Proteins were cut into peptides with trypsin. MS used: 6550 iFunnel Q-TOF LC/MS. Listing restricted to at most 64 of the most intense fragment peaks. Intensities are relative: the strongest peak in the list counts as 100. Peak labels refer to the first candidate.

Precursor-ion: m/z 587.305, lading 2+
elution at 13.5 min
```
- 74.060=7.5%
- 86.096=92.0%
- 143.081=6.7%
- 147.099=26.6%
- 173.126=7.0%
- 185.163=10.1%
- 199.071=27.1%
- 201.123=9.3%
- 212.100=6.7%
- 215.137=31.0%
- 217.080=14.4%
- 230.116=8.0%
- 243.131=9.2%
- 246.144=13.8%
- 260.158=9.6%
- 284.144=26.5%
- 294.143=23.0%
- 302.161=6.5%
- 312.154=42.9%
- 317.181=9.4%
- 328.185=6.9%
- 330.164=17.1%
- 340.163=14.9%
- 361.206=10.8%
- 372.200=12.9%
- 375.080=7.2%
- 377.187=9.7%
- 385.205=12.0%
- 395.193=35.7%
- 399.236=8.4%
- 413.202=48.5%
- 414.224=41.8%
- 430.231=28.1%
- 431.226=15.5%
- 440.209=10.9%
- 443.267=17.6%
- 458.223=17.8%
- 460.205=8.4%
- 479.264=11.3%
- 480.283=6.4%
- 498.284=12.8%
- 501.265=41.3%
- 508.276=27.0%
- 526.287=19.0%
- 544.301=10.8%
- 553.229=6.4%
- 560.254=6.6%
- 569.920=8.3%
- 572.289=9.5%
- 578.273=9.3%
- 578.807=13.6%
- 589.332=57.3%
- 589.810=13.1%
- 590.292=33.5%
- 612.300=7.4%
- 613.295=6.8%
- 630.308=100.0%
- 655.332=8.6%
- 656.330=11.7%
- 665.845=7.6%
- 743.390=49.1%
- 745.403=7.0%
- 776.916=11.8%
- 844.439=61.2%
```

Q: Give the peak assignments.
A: y(6) = 630.308, Imm-L/I = 86.096, y(8) = 844.439, y(7) = 743.390, b(4)-H2O = 413.202, b(3)-H2O = 312.154, y(5) = 501.265, internal IT = 215.137, y(4) = 430.231, b(2)-H2O = 199.071, b(5)-H2O = 526.287, b(3) = 330.164, b(2) = 217.080, y(7)++ = 372.200, y(9)++ = 479.264, b(5) = 544.301, internal SI = 201.123, b(6)-H2O = 655.332, Imm-T = 74.060, y(6)-H2O = 612.300

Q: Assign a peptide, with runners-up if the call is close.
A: ESITIEAPADK (90%)

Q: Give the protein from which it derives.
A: MxaD-like protein, involved in methanol oxidation (mxaD, G4SV18), residues 30 to 40.